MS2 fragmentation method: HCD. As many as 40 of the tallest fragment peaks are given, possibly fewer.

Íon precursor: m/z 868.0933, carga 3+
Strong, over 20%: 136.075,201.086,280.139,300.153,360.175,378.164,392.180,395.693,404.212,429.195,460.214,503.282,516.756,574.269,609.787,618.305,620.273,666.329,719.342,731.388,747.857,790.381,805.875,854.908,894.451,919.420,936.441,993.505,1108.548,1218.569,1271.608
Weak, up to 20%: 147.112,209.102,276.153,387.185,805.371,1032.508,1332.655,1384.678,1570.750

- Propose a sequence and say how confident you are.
  HAAPGDAVAEIDALYDVYLDVQEK
Estimated probability: 0.99
Next best: n/a

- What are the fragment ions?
  136.075: imm. Y, 147.112: y1, 201.086: int(AE), 209.102: b2, 276.153: y2, 280.139: b3, 300.153: int(VAE), 360.175: b8++, 378.164: int(YDV), 387.185: y3-NH3, 392.180: int(LYD), 395.693: b9++, 404.212: y3, 429.195: int(AEID), 460.214: b10++, 503.282: y4, 516.756: b11++, 574.269: b12++, 609.787: b13++, 618.305: y5, 620.273: b7, 666.329: b14++, 719.342: b8, 731.388: y6, 747.857: b15++, 790.381: b9, 805.371: b16++, 805.875: b16++ isotope, 854.908: b17++, 894.451: y7, 919.420: b10, 936.441: b18++, 1032.508: b11, 1108.548: y9, 1218.569: b13, 1271.608: y10, 1384.678: y11, 1570.750: y13

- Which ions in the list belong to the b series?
  b2, b3, b7, b8, b9, b10, b11, b12, b13, b14, b15, b16, b17 and b18.

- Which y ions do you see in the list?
  y1, y2, y3, y4, y5, y6, y7, y9, y10, y11 and y13.